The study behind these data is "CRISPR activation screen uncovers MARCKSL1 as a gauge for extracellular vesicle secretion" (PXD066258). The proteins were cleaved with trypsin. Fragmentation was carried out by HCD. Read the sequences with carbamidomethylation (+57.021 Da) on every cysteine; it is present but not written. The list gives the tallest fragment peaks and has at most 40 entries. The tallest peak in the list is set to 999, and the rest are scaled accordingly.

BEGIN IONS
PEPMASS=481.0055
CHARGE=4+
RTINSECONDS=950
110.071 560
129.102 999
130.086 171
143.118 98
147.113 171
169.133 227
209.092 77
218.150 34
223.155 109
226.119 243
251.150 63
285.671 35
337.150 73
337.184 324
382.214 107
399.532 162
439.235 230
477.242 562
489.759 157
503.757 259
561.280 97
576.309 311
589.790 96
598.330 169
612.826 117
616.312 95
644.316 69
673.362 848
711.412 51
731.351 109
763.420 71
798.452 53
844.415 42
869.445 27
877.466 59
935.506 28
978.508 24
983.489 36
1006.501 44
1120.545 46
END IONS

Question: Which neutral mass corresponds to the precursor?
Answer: Neutral mass = 4 × (m/z − 1.00728) = 1919.993 Da.

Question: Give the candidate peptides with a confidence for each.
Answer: {"HIRLENNENKPVTNSR": 0.99}

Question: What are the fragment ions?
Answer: 110.071 -> immonium H | 223.155 -> a2 | 251.150 -> b2 | 337.184 -> y6^2 | 382.214 -> b6^2 | 439.235 -> b7^2 | 477.242 -> y4 | 503.757 -> b8^2 | 576.309 -> y5 | 616.312 -> b10-NH3^2 | 673.362 -> y6 | 763.420 -> b6 | 877.466 -> b7 | 978.508 -> a8 | 1006.501 -> b8 | 1120.545 -> b9

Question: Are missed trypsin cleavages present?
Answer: Yes, 1: after R3.

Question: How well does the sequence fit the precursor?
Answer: The calculated m/z comes out at 481.0054, for an error of +0.2 ppm.

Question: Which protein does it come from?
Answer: YTH domain-containing family protein 2 (YTHDF2, Q9Y5A9), residues 512 to 527.